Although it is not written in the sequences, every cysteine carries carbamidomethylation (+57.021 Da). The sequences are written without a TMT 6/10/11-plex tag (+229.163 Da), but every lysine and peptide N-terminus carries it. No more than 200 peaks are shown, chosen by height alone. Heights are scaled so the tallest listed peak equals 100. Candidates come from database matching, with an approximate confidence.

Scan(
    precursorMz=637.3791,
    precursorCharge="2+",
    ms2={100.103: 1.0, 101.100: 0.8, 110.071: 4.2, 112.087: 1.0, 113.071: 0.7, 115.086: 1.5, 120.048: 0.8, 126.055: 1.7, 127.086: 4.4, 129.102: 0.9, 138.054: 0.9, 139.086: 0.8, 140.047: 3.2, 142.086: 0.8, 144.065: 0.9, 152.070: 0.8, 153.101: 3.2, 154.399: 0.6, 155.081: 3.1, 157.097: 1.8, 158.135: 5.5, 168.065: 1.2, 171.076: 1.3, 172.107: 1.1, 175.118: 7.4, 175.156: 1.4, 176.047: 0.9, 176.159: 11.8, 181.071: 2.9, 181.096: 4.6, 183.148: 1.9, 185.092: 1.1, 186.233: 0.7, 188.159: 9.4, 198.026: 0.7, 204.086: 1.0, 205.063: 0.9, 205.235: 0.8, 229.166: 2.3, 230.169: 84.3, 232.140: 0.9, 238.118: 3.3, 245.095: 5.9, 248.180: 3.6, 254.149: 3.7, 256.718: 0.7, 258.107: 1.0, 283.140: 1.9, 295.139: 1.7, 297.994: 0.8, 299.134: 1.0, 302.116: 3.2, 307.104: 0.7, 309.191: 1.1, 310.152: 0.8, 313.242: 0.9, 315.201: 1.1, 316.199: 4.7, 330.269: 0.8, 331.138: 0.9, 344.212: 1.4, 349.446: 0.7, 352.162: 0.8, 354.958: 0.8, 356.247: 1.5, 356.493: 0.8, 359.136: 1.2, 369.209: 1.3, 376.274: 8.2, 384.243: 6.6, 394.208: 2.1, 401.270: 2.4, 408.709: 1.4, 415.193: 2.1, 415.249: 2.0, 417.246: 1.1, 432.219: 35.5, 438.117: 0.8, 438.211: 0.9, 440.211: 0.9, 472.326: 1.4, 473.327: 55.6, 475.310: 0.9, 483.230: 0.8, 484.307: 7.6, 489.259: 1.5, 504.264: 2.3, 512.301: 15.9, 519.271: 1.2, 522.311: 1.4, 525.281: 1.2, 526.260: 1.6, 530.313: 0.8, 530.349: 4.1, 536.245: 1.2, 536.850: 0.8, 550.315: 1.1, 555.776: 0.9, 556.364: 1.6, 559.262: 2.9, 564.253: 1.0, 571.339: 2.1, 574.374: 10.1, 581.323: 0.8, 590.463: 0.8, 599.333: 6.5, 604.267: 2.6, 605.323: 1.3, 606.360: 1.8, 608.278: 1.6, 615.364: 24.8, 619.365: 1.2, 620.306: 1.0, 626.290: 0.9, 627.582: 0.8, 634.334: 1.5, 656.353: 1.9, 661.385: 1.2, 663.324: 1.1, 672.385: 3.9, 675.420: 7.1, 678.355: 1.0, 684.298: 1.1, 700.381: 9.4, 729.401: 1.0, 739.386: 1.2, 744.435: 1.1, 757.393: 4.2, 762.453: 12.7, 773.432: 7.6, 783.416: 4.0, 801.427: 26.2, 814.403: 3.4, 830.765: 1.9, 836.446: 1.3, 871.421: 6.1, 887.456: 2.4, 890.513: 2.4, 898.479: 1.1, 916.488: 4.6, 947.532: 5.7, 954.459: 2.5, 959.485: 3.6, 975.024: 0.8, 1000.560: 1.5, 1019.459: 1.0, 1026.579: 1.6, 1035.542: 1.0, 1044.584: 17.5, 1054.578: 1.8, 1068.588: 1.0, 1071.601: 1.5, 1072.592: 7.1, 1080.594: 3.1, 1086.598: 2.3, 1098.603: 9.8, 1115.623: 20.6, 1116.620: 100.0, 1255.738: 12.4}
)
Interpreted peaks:
376.274	y1
473.327	y2
574.374	y3
675.420	y4
762.453	y5
890.513	y6
947.532	y7
384.243	b2
512.301	b3
599.333	b4
700.381	b5
801.427	b6
898.479	b7
556.364	y3-18
744.435	y5-18
581.323	b4-18
783.416	b6-18
356.247	a2
484.307	a3
571.339	a4
672.385	a5
773.432	a6
230.169	tag ion
Peptide: PGQSTTPK
Posterior probability: 0.99
Calculated monoisotopic mass: 1272.7443 Da; Matched intensity: 38%; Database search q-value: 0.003; Neutral mass: 1272.744 Da; Residues the ladder does not order: none

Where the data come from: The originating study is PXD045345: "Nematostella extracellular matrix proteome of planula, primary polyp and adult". organism=Nematostella vectensis. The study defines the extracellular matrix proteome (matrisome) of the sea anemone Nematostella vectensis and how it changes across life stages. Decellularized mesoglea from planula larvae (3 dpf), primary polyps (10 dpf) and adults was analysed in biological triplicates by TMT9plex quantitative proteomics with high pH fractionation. Conditions of this sample: material: decellularized mesoglea (extracellular matrix). Digestion enzyme: trypsin. Analysis was carried out on Q Exactive.